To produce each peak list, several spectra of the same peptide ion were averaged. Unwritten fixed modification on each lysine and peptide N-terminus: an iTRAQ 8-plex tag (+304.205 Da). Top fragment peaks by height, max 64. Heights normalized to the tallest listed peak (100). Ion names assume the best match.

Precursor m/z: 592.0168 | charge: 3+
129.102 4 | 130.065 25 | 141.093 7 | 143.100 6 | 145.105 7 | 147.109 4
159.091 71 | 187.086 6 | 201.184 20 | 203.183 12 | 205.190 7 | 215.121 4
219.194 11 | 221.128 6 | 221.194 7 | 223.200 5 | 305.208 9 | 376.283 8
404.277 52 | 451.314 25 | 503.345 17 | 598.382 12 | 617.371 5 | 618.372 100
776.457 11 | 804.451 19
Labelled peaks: y1 +K (451.31) | y2 +F (598.38) | b1 +V (404.28) | b2 +V (503.35) | b3 +D (618.37) | b4 +W (804.45) | a1 (376.28) | a4 (776.46) | imm W (159.09) | tag ion (305.21)
Top candidate: VVDWLASTFK, probability 0.99
Modifications: only the fixed ones; Molecular formula: C70[13C]14H132N18[15N]2O21; Calculated mass: 1773.0286 Da; Bond coverage: 6 of 9; Organism: Arabidopsis thaliana

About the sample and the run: The sample was taken from Arabidopsis thaliana. Fragmentation | HCD.